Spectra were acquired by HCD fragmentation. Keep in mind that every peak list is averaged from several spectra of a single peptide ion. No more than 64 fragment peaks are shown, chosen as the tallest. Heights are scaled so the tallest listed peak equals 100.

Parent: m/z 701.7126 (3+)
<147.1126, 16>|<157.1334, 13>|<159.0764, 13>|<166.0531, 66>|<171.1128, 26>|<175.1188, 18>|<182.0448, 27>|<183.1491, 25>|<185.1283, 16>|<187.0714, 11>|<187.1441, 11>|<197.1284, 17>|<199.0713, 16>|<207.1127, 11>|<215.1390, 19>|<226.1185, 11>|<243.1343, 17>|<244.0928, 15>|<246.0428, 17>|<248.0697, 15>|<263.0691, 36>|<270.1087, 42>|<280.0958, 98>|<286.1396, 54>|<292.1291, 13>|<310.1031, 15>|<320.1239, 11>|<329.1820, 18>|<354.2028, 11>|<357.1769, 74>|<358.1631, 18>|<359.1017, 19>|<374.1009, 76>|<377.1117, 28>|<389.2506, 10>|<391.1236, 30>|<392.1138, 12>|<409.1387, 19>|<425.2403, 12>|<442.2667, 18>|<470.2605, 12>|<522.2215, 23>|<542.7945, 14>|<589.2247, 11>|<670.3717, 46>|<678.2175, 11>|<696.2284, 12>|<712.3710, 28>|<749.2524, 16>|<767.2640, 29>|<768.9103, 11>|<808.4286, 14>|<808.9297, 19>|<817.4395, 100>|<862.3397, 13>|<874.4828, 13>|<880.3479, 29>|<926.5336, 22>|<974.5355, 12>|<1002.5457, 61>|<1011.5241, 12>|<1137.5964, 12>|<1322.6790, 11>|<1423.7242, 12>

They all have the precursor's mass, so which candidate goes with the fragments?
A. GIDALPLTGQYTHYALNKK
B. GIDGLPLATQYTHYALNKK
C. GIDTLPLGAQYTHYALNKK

A, which is GIDALPLTGQYTHYALNKK. Matched b and y ions per candidate: 13 for A, 6 for B and 6 for C.

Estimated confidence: near certain
Ion assignments: 147.11 y1, 171.11 b2, 286.14 b3, 329.18 a4, 357.18 b4, 389.25 y3, 442.27 a5, 470.26 b5, 712.37 y12 2+, 768.91 y13 2+, 808.43 y14-H2O 2+, 808.93 y14-NH3 2+, 817.44 y14 2+, 974.54 y8, 1137.60 y9, 1322.68 y11, 1423.72 y12